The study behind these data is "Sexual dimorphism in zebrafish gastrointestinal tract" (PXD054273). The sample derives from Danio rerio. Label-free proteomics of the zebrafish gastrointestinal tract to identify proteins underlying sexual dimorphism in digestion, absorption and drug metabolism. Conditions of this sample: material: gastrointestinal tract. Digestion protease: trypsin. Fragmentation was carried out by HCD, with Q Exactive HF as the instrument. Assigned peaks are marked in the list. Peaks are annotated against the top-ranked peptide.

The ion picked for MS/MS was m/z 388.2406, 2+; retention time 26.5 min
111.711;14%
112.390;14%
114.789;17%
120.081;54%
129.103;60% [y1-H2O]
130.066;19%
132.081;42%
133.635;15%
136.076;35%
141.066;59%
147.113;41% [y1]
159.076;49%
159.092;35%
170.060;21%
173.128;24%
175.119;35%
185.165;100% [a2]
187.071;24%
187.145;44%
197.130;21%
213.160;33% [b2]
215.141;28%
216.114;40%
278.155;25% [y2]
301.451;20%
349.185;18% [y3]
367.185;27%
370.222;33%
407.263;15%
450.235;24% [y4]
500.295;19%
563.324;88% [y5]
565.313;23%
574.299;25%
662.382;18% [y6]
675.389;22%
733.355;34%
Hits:
  LVLTAMK (confidence 0.99)
Modified residues: none; Calculated monoisotopic mass: 774.4673 Da; Intensity explained: 34%; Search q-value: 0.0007; From protein: Trimeric intracellular cation channel type B (tmem38b, Q7ZVP8); Neutral mass: 774.467 Da